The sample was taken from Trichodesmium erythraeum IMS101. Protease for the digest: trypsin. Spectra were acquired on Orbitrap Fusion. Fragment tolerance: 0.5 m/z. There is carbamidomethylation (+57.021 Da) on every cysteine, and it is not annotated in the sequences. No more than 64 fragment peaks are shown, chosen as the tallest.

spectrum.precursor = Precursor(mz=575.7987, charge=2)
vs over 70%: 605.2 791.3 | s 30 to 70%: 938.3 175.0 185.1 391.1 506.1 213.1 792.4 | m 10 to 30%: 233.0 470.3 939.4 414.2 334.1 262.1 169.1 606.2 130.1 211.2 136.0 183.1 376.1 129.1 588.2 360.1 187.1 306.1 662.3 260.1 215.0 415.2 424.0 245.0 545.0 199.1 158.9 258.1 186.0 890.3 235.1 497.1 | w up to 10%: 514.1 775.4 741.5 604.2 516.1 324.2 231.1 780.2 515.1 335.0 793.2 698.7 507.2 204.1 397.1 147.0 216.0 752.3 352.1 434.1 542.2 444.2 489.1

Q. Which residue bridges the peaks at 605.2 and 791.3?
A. They sit 186.1 apart, and that matches tryptophan (W) (residue mass 186.1).

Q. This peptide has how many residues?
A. The peptide has 9 residues.

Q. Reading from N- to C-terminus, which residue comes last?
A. Arginine, R.

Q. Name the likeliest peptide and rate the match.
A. VLFWVDESR
Confidence in the match: 0.99
Not ruled out: -

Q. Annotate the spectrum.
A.
| m/z | ion |
|---|---|
| 158.9 | imm. W |
| 175.0 | y1 |
| 185.1 | a2 |
| 213.1 | b2 |
| 262.1 | y2 |
| 360.1 | b3 |
| 391.1 | y3 |
| 489.1 | y4-NH3 |
| 506.1 | y4 |
| 507.2 | y4 M+1 |
| 588.2 | y5-NH3 |
| 605.2 | y5 |
| 606.2 | y5 M+1 |
| 791.3 | y6 |
| 792.4 | y6 M+1 |
| 938.3 | y7 |
| 939.4 | y7 M+1 |

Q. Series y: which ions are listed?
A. y1, y2, y3, y4, y5, y6 and y7.

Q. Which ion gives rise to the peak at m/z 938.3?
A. mz=938.3; ion=y7; description=the last 7 residues (FWVDESR), charge 1+

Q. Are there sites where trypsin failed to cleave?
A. There are none.

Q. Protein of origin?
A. Heat shock protein 70 (Tery_0893, Q117N0), residues 497 to 505.